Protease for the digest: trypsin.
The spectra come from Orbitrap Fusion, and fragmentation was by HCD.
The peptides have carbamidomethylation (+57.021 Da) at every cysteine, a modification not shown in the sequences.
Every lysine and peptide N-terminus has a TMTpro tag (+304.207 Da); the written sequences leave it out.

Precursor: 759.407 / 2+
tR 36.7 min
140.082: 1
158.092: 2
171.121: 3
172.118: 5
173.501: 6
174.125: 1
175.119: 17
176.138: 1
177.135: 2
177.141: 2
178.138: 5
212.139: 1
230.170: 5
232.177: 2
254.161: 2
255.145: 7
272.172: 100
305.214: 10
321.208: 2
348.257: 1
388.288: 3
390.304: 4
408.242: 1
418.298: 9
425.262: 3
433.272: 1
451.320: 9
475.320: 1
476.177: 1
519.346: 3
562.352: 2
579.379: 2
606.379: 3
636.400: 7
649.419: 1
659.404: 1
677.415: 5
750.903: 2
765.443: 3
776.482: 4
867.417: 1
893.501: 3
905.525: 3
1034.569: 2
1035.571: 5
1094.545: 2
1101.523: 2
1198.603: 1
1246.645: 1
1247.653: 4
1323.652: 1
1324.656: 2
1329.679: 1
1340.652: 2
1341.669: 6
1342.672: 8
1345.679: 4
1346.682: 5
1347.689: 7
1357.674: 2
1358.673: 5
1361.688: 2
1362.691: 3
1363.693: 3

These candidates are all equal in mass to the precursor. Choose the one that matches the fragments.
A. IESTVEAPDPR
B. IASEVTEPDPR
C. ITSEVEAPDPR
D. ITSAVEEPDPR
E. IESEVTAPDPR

ITSAVEEPDPR, candidate D. Matched b and y ions stand at 5 for A, 6 for B, 7 for C, 10 for D and 5 for E.

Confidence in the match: confident
Ion assignments: y1 at 175.12, y2 at 272.17, b1 at 418.30, b2 at 519.35, b3 at 606.38, b4 at 677.42, b5 at 776.48, b6 at 905.53, b7 at 1034.57, b9 at 1246.65, y1-NH3 at 158.09, y2-H2O at 254.16, y2-NH3 at 255.15, b4-H2O at 659.40, a1 at 390.30, a4 at 649.42, p-NH3^2+ at 750.90, whole tag at 305.21